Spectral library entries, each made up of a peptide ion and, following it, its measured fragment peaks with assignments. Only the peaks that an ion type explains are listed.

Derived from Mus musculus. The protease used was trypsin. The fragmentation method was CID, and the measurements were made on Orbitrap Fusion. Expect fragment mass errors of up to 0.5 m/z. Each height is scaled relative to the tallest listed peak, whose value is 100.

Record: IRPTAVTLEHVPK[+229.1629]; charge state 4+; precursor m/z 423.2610
237.5 24 [y2++]
320.1 30 [b6++]
351.9 30 [y7+++]
370.6 17 [b7++]
376.4 7 [y1+]
377.4 1 [y1+ isotope]
384.9 22 [y8+++]
473.5 21 [y2+]
474.5 6 [y2+ isotope]
476.6 30 [y6++]
527.2 100 [y7++]
539.4 22 [b5+]
551.1 28 [b10-H2O++]
600.4 9 [b11-H2O++]
609.7 4 [b11++]
638.4 10 [b6+]
639.6 4 [b6+ isotope]
Confidence in the match: 99%